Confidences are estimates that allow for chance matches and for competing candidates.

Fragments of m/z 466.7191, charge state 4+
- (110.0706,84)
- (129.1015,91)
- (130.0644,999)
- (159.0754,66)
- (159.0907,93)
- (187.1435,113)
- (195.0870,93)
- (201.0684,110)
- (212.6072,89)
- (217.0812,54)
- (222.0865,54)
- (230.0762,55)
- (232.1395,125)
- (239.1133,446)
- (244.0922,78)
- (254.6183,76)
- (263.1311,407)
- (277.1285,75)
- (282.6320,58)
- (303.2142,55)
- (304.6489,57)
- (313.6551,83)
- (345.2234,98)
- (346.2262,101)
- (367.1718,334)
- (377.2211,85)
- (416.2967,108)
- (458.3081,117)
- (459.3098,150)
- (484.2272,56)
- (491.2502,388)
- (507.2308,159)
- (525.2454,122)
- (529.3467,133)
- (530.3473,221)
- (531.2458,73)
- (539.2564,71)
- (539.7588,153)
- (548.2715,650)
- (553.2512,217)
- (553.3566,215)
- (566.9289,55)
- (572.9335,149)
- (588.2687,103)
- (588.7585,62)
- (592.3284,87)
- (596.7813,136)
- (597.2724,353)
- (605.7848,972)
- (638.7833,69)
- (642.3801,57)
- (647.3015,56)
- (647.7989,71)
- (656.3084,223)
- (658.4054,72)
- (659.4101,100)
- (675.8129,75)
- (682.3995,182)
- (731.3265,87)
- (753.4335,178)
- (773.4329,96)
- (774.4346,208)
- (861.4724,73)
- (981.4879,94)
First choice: THQWTDNC(nem)AEHLRK
ID confidence: very strong, 99%
Formula: C79H118N26O25S; Monoisotopic mass: 1862.8482 Da; Precursor error: -0.5 ppm; Explained intensity: 53%; Cleavages seen: 12 of 13; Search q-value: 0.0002; Order not shown by the fragments: R13-K14
Annotation:
- immonium H, 110.0706
- y1-H2O, 129.1015
- immonium W, 159.0907
- int. TD, 217.0812
- int. DN, 230.0762
- b2, 239.1133
- b4++, 277.1285
- y2, 303.2142
- b3, 367.1718
- y6++, 377.2211
- y3, 416.2967
- y7++, 491.2502
- y8-NH3++, 539.7588
- y8++, 548.2715
- b4, 553.2512
- y4, 553.3566
- y13+++, 588.2687
- y9-H2O++, 596.7813
- y9-NH3++, 597.2724
- y9++, 605.7848
- y10-H2O++, 647.3015
- y10-NH3++, 647.7989
- y10++, 656.3084
- y5, 682.3995
- y6, 753.4335
- y7, 981.4879

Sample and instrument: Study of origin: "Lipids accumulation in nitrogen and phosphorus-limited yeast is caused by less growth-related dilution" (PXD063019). Species in the dataset: Yarrowia lipolytica and Rhodotorula toruloides. Proteins were digested with trypsin. The technique used to fragment the peptides was HCD.